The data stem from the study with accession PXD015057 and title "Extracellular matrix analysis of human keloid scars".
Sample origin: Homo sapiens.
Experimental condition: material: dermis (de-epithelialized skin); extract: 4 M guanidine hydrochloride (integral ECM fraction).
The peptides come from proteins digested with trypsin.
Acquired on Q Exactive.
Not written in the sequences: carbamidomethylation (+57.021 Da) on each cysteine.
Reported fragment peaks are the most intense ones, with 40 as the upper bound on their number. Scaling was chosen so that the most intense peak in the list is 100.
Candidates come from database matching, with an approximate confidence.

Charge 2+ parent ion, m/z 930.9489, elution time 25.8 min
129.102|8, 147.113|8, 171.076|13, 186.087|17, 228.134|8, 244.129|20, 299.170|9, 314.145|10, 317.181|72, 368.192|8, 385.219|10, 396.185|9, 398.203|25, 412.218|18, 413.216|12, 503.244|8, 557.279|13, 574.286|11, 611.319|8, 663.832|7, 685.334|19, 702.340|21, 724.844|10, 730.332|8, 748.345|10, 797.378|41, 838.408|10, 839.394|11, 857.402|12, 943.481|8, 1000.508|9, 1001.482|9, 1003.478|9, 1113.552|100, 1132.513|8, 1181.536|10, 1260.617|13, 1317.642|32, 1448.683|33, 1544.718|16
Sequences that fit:
* GQAGVMGFP[Oxidation]GP[Oxidation]KGAAGEP[Oxidation]GK	75%
* none of these	25%
Peak assignments: 129.102 y1-H2O; 147.113 y1; 171.076 internal-P[Oxidation]G; 186.087 b2; 228.134 internal-AGV; 299.170 y3-H2O; 314.145 b4; 317.181 y3; 385.219 a5; 396.185 b5-NH3; 412.218 internal-P[Oxidation]GP[Oxidation]K; 413.216 b5; 503.244 y5; 557.279 y12²⁺; 574.286 y6; 702.340 y8; 724.844 y15²⁺; 730.332 b8-H2O; 748.345 b8; 838.408 y18²⁺; 943.481 y10; 1000.508 y11; 1113.552 y12; 1260.617 y13; 1317.642 y14; 1448.683 y15; 1544.718 b17